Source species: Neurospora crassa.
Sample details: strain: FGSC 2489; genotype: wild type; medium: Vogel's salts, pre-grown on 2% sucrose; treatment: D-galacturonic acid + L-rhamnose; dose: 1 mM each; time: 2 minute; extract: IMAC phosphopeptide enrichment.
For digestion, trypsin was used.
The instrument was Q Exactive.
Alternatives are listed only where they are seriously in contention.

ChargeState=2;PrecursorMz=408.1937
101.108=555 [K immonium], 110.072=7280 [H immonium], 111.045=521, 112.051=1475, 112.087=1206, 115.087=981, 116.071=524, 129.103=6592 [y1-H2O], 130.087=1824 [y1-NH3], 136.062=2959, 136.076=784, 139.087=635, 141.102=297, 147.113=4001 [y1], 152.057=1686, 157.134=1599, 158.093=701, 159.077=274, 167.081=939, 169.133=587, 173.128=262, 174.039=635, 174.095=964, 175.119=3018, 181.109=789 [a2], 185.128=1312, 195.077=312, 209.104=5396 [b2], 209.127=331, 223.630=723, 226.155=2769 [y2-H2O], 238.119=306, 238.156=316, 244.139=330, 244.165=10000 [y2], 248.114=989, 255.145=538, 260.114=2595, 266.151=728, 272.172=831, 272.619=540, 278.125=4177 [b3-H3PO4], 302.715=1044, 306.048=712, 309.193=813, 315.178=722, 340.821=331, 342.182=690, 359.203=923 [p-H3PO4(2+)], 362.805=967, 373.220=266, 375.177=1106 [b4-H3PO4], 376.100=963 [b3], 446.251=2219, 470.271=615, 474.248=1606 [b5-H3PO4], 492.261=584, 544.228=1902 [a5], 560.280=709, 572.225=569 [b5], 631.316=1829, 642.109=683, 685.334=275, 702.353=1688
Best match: HAS[Phospho]PVPK (confidence 0.99)
PTMs: phosphorylation on S3 | Calculated monoisotopic mass: 814.3739 Da | Precursor error: -1.2 ppm | Matched intensity: 53% | Backbone bonds with an ion: 4 of 6 | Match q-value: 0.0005 | Observed mass: 814.373 Da | Order taken from the database: H1-A2, P4-V5